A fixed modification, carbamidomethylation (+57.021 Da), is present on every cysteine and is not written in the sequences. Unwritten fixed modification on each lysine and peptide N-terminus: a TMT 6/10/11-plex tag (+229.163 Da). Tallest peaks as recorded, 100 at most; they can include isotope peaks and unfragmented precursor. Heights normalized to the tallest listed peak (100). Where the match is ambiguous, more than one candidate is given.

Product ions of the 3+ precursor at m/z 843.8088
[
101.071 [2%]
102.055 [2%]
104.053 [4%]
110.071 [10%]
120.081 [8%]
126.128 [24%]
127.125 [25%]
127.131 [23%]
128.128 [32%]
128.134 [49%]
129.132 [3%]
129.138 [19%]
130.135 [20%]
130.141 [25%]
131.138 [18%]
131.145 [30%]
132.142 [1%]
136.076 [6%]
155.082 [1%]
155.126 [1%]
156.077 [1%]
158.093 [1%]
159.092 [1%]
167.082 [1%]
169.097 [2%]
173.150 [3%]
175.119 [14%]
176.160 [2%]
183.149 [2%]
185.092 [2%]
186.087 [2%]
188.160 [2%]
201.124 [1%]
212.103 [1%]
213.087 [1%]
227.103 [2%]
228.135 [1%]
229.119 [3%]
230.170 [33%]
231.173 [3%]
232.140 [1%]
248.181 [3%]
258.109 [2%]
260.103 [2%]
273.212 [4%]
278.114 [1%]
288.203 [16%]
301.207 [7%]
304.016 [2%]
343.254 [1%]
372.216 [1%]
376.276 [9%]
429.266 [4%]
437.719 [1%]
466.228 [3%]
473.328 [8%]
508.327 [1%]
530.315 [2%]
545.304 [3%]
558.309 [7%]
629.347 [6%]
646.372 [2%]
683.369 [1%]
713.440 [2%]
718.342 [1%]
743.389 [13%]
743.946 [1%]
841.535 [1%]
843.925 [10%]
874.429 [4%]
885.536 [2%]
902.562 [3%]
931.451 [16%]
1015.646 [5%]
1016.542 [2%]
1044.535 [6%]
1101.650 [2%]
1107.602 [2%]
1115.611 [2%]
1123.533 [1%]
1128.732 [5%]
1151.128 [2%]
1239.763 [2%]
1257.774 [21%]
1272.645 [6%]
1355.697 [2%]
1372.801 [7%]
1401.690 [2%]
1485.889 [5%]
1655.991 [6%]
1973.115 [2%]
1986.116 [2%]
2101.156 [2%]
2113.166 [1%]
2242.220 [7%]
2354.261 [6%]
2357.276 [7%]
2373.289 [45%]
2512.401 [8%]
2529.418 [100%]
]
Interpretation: AQEANMGLLDEILKQEIR (almost certain, 99%)
Mods: only the fixed ones
Chemical formula: C104[13C]8H191N27[15N]2O34S
Explained intensity: 76%
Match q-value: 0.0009
Protein: Alpha-aminoadipic semialdehyde synthase, mitochondrial (AASS, Q9UDR5)
Location: 115-132
Taxon: Homo sapiens
Order not shown by the fragments: none
Peak labels:
parent	2529.418
reporter ion	128.134
whole tag	230.170
reporter ion	128.128
reporter ion	131.145
reporter ion	130.141
reporter ion	127.125
reporter ion	126.128
reporter ion	127.131
y8	1257.774
reporter ion	130.135
reporter ion	129.138
reporter ion	131.138
y2	288.203
b7	931.451
y1	175.119
b5	743.389
b16	2242.220
y9	1372.801
b3	558.309
b1	301.207
b10	1272.645
b8	1044.535
b4	629.347
y12	1655.991
y7	1128.732
y6	1015.646
y10	1485.889
b2	429.266
a1	273.212
imm M	104.053
b6	874.429
whole tag 13C	231.173
reporter ion	129.132
y4	545.304
y5	902.562
imm Q	101.071
a3	530.315
b11	1401.690
imm E	102.055
y8-H2O	1239.763
y5-NH3	885.536
y16	2101.156
a8	1016.542
b15	2113.166
y6++	508.327
y1-NH3	158.093
reporter ion 13C	132.142

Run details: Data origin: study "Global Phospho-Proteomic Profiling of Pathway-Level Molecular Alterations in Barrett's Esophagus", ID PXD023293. Sampled organism(s): Homo sapiens. Peptides were produced with trypsin as the protease. For these measurements the instrument was Q Exactive HF-X. These are deconvoluted peaks, so an ion of higher charge, the precursor included, can appear at its 1+ m/z.